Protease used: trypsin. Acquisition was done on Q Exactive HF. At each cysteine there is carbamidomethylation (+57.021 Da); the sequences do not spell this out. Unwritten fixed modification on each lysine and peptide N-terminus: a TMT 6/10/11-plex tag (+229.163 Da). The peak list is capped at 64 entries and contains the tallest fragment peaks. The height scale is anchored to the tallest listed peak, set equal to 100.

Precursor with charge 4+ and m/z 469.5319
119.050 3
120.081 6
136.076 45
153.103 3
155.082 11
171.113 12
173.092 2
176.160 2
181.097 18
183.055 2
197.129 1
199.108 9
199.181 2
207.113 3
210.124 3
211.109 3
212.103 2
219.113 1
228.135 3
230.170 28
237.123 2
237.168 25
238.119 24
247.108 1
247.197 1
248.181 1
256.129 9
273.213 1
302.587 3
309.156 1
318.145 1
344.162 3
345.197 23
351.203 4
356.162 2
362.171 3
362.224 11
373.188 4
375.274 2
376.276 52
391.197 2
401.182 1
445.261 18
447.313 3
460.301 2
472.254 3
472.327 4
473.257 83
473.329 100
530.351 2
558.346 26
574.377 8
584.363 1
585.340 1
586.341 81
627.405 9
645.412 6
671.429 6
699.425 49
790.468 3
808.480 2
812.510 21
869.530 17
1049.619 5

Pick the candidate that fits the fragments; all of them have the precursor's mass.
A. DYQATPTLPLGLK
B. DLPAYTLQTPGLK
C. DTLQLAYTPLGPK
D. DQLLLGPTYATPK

The answer is D.

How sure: near certain
Fragment assignments: 136.076: Y immonium | 155.082: int GP | 171.113: int LG | 173.092: int AT | 181.097: int PT-H2O | 199.108: int PT | 230.170: tag ion | 237.168: y2++ | 238.119: int GPT-H2O | 256.129: int GPT | 344.162: int PTY-H2O | 345.197: b1 | 362.171: int PTY | 376.276: y1 | 445.261: a2 | 473.257: b2 | 473.329: y2 | 558.346: a3 | 574.377: y3 | 586.341: b3 | 627.405: y4-H2O | 645.412: y4 | 671.429: a4 | 699.425: b4 | 790.468: y5-H2O | 808.480: y5 | 812.510: b5 | 869.530: b6 | 1049.619: b8-H2O